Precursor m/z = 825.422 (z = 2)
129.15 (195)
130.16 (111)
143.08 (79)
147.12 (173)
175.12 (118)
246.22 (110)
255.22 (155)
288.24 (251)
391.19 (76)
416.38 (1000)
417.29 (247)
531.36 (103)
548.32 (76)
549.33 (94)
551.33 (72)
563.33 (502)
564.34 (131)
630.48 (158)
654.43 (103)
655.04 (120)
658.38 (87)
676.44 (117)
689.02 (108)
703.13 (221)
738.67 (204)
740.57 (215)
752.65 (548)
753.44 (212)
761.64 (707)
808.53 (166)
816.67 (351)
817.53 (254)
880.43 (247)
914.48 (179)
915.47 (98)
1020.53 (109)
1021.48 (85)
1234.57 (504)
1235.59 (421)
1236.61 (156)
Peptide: KFEEEELDDVLRK (85%); KFEEEELDVDLRK (5%)
The peaks leave doubt about the order of one residue pair.
Mods: none; Formula: C72H116N18O26; Calculated mass: 1648.8308 Da; Intensity explained: 51%; Bond coverage: 4 of 12; Species: Mus musculus; Order not fixed by the main ion series: F2-D8, D9-V10, L11-R12
Matched peaks (top candidate): y1-H2O 129.15, y1 147.12, y3 416.38, y3 iso1 417.29, y5 630.48, b12^2 or y12-H2O^2 752.65, y12^2 761.64, prec-H2O^2 816.67, b8 1020.53, b8 iso1 1021.48, b10 1234.57, b10 iso1 1235.59

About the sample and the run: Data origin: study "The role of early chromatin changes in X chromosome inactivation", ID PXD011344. Material from Mus musculus was analysed. Recorded for this sample: strain: TX1072 female embryonic stem cell line or derived clone; material: embryonic stem cell nuclear extract; extract: anti-FLAG immunoprecipitation, on-bead digest. Proteins were subjected to digestion with trypsin. Precursors were fragmented using HCD; instrument: Orbitrap Fusion. Fragment tolerance: 0.5 m/z.